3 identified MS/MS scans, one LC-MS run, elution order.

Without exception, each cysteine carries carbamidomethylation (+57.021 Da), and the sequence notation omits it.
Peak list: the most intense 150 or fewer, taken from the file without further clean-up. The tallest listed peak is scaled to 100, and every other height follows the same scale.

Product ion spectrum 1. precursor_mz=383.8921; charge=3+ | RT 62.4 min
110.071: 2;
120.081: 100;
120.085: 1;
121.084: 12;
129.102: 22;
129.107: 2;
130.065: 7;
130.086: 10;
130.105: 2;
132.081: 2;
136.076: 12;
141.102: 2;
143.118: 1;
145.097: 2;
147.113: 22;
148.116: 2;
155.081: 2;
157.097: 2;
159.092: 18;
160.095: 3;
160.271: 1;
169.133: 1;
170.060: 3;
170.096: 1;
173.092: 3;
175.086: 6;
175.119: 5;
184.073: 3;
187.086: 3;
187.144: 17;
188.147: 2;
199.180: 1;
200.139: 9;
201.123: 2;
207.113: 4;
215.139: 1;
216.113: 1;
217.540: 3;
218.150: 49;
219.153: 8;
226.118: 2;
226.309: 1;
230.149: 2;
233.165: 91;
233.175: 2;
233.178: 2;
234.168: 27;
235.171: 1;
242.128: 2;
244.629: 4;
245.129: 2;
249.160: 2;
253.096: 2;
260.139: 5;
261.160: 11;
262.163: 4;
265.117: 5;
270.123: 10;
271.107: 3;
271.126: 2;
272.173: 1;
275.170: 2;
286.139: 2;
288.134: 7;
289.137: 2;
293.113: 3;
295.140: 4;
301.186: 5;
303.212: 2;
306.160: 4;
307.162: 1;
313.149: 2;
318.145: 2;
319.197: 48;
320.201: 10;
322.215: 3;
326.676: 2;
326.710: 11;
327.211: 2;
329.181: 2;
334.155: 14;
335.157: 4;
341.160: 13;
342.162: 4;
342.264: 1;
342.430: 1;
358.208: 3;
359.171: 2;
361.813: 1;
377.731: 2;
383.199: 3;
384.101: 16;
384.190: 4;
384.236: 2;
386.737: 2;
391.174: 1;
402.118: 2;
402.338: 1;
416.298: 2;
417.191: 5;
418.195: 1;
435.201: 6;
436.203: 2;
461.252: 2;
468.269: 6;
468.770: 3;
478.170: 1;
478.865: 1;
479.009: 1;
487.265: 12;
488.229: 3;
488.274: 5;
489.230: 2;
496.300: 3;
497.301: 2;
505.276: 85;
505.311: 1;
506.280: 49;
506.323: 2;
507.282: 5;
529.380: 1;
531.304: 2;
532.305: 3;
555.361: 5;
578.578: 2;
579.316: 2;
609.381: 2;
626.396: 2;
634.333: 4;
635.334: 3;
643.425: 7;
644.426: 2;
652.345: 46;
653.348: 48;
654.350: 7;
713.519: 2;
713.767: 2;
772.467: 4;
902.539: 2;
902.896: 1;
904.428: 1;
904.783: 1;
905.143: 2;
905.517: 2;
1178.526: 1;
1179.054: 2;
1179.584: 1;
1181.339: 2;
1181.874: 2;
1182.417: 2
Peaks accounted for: y1+ = 175.12; y2+ = 303.21; y3+ = 416.30; y4+ = 529.38; y5+ = 643.43; y5++ = 322.22; y6+ = 772.47; y6++ = 386.74; y7++ = 468.27; b2+ = 215.14; y3-NH3++ = 200.14; y5-NH3+ = 626.40; y6-H2O++ = 377.73; a2+ = 187.14; imm(Y) = 136.08; a2+ 13C = 188.15; y7++ 13C = 468.77; y5+ 13C = 644.43
First choice: TLYENLLKR, strong

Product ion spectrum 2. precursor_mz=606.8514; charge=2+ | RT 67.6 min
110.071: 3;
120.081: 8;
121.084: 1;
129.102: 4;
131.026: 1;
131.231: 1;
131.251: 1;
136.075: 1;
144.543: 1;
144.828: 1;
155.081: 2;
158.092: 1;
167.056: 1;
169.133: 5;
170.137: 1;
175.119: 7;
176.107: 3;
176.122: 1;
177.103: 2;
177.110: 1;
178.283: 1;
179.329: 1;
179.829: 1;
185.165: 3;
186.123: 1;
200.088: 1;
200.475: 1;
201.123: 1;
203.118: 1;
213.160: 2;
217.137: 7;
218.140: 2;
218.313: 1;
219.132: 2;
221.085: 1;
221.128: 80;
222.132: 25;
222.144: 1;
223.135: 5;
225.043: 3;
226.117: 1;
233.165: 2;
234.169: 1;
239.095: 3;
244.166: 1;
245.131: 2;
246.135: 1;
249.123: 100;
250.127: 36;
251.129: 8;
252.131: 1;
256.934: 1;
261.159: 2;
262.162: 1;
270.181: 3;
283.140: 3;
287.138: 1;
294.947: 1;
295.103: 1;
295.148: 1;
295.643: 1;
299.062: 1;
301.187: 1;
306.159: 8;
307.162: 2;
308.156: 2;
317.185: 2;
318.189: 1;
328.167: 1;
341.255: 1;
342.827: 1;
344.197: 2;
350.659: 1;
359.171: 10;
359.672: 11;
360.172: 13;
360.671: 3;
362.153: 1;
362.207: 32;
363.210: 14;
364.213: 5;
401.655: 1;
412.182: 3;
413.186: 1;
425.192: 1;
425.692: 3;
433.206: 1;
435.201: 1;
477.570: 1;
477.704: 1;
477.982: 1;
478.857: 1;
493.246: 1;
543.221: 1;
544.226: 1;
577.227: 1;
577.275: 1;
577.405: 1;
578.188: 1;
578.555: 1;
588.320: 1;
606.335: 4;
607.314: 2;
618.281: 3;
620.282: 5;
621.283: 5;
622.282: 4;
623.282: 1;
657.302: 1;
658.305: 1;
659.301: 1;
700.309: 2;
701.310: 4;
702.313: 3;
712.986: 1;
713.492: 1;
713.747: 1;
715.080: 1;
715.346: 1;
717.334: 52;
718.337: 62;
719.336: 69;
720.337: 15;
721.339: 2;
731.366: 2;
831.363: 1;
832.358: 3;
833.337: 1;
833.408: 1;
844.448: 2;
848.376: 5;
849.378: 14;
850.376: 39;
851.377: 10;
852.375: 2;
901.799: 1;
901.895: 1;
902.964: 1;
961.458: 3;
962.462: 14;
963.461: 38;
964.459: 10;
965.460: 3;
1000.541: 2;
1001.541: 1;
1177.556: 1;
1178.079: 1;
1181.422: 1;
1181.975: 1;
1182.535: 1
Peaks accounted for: y4+ = 433.21; y6+ = 618.28; y7+ = 731.37; y8+ = 844.45; y10+ = 1000.54; b2+ = 213.16; b3+ = 270.18; y1-H2O+ = 129.10; y2-H2O+ = 186.12; b6-H2O+ = 577.41; a2+ = 185.17; y10+ 13C = 1001.54
First choice: VLGVLLGQNDGK, strong
Likely co-fragmented peptide: TFIMPGQEMR/2 at m/z 605.29, with y1+ = 175.12; b2+ = 249.12; y2+ = 306.16; b3+ = 362.21; y3+ = 435.20; b4+ = 493.25; y5+ = 620.28; y6+ = 717.33; y7+ = 848.38; y8+ = 961.46

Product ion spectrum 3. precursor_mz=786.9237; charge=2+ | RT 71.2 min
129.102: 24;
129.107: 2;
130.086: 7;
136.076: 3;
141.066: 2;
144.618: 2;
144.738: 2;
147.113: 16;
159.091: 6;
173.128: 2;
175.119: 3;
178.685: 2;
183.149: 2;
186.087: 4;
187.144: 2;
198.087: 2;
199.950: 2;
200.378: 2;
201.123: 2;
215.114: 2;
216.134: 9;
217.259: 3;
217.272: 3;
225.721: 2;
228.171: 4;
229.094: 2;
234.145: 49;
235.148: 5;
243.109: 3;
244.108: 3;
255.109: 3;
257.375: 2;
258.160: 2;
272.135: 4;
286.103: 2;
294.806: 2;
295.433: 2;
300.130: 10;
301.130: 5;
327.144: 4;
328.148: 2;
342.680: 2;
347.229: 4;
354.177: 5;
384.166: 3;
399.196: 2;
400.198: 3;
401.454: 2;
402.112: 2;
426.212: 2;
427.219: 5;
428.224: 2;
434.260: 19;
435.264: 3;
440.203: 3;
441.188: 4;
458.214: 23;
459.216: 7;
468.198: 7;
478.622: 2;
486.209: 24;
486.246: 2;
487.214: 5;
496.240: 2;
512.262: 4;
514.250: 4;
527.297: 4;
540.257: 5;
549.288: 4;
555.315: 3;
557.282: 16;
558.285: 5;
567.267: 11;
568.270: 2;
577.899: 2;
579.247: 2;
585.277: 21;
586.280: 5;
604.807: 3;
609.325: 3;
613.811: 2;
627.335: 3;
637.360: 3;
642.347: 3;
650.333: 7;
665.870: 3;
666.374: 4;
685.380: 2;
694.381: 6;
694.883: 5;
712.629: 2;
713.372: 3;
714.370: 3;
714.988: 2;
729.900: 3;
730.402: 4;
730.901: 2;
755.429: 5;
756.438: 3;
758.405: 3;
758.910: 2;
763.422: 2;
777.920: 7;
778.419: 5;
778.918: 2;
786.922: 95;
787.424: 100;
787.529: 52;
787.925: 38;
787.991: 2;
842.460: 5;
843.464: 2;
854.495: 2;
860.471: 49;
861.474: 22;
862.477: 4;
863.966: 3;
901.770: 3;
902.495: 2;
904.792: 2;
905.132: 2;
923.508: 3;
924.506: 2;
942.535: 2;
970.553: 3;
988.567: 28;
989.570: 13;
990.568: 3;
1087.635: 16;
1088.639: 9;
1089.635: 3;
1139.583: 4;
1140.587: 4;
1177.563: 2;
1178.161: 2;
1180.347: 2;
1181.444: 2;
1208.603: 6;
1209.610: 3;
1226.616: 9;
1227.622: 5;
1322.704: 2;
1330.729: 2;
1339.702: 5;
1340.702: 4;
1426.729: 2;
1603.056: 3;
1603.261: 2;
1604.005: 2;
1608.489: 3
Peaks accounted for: y1+ = 147.11; y2+ = 234.15; y3+ = 347.23; y4+ = 434.26; y5+ = 549.29; y6+ = 650.33; y7+ = 763.42; y8+ = 860.47; y9+ = 988.57; y10+ = 1087.64; y11++ = 637.36; y12+ = 1330.73; y12++ = 665.87; y13++ = 694.38; y14++ = 729.90; y15++ = 758.41; b3+ = 186.09; b4+ = 243.11; b5+ = 300.13; b6+ = 486.21; b7+ = 585.28; b8+ = 713.37; b10+ = 923.51; b12+ = 1139.58; b13+ = 1226.62; b13++ = 613.81; b14+ = 1339.70; b15+ = 1426.73; y1-H2O+ = 129.10; y1-NH3+ = 130.09; y2-H2O+ = 216.13; y8-H2O+ = 842.46; y9-H2O+ = 970.55; y13-H2O++ = 685.38; b6-H2O+ = 468.20; b7-H2O+ = 567.27; b13-H2O+ = 1208.60; b13-H2O++ = 604.81; a4+ = 215.11; a5+ = 272.14; a6+ = 458.21; a7+ = 557.28; parent-H2O++ = 777.92; parent++ = 786.92; int SI-CO = 173.13; int SI = 201.12; int VK = 228.17; int GW = 244.11; int GGW = 301.13; int GGWV = 400.20; int PLTD = 427.22; int PLTDS = 514.25; int PLTDSI = 627.34; imm(W) = 159.09; y2+ 13C = 235.15; int PLTD 13C = 428.22; y4+ 13C = 435.26; a6+ 13C = 459.22; b6+ 13C = 487.21; a7+ 13C = 558.29; b7-H2O+ 13C = 568.27; b7+ 13C = 586.28; y12++ 13C = 666.37; y13++ 13C = 694.88; y14++ 13C = 730.40; y14++ 13C2 = 730.90; y15++ 13C = 758.91; parent-H2O++ 13C = 778.42; parent-H2O++ 13C2 = 778.92; parent++ 13C = 787.42; parent++ 13C2 = 787.93; y8-H2O+ 13C = 843.46; y8+ 13C = 861.47; y8+ 13C2 = 862.48; b10+ 13C = 924.51; y9+ 13C = 989.57; y9+ 13C2 = 990.57; y10+ 13C = 1088.64; y10+ 13C2 = 1089.64; b12+ 13C = 1140.59; b13-H2O+ 13C = 1209.61; b13+ 13C = 1227.62; b14+ 13C = 1340.70
First choice: GGAGGWVKPLTDSISK, very strong

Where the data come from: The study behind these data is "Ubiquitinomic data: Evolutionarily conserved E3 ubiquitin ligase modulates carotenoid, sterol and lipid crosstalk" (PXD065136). Sample species: Phaffia rhodozyma. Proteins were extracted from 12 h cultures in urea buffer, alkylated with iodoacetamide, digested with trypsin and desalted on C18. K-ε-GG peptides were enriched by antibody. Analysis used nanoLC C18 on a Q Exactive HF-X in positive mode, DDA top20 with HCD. The digest was prepared with trypsin. Note that the data were acquired on Q Exactive HF-X with HCD fragmentation.